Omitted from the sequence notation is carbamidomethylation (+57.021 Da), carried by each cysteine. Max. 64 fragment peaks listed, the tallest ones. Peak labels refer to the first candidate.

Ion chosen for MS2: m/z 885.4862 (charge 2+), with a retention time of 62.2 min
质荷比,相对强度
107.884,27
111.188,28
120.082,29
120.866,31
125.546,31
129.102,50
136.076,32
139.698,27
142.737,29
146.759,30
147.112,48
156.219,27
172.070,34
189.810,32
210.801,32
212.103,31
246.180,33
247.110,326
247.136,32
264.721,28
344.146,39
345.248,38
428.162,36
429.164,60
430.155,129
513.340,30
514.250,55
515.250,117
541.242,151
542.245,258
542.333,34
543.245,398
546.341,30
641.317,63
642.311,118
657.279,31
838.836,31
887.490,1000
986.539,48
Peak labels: no assignments
Match: unidentified
Measured neutral mass: 1768.958 Da

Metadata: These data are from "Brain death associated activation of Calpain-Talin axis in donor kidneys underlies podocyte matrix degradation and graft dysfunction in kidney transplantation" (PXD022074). Biological source: Homo sapiens. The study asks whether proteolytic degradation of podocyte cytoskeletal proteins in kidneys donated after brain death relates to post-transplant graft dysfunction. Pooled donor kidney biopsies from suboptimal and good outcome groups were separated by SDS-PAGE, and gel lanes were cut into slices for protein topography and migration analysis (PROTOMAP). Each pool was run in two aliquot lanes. Sample details: run type: fraction series; material: kidney cortex biopsy, pooled; fraction: gel slice 10. The proteins had been digested by trypsin. Data were collected on Q Exactive HF.